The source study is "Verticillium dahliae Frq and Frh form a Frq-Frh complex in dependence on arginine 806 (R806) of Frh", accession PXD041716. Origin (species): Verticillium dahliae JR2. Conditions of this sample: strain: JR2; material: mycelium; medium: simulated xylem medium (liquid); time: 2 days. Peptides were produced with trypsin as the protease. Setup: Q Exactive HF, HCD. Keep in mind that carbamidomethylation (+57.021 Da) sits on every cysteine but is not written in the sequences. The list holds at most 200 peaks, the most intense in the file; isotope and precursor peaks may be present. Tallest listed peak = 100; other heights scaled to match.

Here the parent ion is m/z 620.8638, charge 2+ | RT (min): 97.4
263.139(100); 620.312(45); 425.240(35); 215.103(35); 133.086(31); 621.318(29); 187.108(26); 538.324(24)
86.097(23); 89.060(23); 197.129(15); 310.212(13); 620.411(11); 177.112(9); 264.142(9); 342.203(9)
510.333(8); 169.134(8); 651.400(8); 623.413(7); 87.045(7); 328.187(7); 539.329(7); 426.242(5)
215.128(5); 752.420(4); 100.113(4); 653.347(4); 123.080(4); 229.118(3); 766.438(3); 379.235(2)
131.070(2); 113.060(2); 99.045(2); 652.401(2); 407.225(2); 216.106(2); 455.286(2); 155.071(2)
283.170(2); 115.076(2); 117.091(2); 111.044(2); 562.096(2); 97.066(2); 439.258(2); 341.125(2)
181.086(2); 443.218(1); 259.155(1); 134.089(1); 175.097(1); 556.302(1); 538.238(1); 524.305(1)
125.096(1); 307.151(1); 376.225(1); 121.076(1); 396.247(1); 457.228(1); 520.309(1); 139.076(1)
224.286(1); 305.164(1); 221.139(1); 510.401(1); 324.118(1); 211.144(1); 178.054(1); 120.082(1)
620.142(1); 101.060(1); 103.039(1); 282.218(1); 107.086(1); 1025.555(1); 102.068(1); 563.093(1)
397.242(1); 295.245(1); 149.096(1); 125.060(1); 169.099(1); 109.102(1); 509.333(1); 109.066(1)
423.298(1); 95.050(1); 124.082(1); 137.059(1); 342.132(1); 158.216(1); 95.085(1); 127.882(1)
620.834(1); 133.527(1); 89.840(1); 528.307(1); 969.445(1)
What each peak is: {"263.139": "y2 +PF", "376.225": "y3 +L", "215.103": "b2 +DV", "328.187": "b3 +I", "425.240": "b4 +P", "524.305": "b5 +V", "752.420": "b7 +ID", "407.225": "b4-H2O", "187.108": "a2", "397.242": "a4", "169.134": "internal-PV-CO", "197.129": "internal-PV", "211.144": "internal-IP", "229.118": "internal-ID", "310.212": "internal-VIP", "342.203": "internal-IDL", "423.298": "internal-IPVI", "439.258": "internal-DLLP", "455.286": "internal-IDLL", "538.324": "internal-PVIDL", "86.097": "Imm-L/I", "120.082": "Imm-F", "216.106": "b2 isotope", "264.142": "y2 isotope", "426.242": "b4 isotope", "539.329": "internal-PVIDL isotope"}
Shortlist:
  DVIPVIDLLPF | 99%
Modified residues: none | Theoretical neutral mass: 1239.7115 Da | Share of listed intensity explained: 55% | Bond coverage: 7 of 10 | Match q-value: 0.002 | From protein: Large ribosomal subunit protein uL15 (BJF96_g8253, A0A2J8FAG5) | Location: 97-107 | Stretches of unproven order: D1-V2, I6-D7, P10-F11